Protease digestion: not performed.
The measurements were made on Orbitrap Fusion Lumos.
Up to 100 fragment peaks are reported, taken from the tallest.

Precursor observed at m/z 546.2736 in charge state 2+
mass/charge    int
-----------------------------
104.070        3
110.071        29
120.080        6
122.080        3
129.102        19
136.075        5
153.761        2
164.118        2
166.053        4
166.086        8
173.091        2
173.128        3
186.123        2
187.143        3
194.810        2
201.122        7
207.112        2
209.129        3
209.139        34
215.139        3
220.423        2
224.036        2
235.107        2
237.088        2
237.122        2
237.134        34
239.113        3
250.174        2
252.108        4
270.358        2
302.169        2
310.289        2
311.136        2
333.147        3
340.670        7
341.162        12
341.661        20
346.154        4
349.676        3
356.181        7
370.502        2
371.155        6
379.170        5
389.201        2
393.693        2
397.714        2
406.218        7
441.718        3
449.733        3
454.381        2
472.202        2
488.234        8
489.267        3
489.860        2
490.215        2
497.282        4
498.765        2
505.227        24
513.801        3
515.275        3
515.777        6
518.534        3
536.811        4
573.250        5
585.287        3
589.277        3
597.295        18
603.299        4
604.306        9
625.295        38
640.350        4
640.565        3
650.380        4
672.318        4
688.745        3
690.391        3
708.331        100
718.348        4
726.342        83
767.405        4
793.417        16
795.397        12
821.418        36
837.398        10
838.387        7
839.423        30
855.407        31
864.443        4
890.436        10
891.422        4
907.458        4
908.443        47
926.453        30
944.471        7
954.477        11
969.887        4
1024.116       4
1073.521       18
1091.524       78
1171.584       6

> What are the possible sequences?
HVHNHTLSF [0.99]

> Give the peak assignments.
110.071 is Imm-H, 120.080 is Imm-F, 166.086 is y1, 173.128 is internal-LS-CO, 187.143 is internal-TL-CO, 201.122 is internal-LS, 209.139 is a2, 215.139 is internal-TL, 235.107 is y2-H2O, 237.134 is b2, 239.113 is internal-HT, 252.108 is internal-HN, 302.169 is internal-TLS, 356.181 is b3-H2O, 488.234 is b4, 490.215 is internal-HNHT, 597.295 is a5, 604.306 is y5, 625.295 is b5, 708.331 is b6-H2O, 718.348 is y6, 726.342 is b6, 821.418 is b7-H2O, 837.398 is y7-H2O, 838.387 is y7-NH3, 839.423 is b7, 855.407 is y7, 908.443 is b8-H2O, 926.453 is b8, 954.477 is y8

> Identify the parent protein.
Phosphatidylinositide phosphatase SAC2 (INPP5F, Q9Y2H2, Homo sapiens), residues 315 to 323.

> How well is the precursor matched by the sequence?
The expected m/z is 546.2727, making the error +1.7 ppm.